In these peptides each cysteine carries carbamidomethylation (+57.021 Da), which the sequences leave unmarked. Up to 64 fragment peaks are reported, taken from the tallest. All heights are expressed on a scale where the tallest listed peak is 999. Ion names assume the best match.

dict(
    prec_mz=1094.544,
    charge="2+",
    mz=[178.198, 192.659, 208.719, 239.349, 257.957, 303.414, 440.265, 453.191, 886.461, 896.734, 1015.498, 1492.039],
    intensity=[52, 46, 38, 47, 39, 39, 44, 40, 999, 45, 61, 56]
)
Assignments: y8 886.461, y9 1015.498
Candidate peptides:
1) LSMDSDVAQIIEPPTSTQQK (prob. 60%)
2) another sequence or form (prob. 40%)
Precursor neutral mass: 2187.073 Da

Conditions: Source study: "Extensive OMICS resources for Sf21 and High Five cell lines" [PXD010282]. The study covers Spodoptera frugiperda and Trichoplusia ni. Sample details: strain: High Five; material: cells; extract: tryptic peptides, high pH reversed-phase prefractionated; method: MaxQuant Andromeda peak list, HCD FTMS. Proteins were digested with trypsin. Note that fragments of known charge are reported as if singly charged.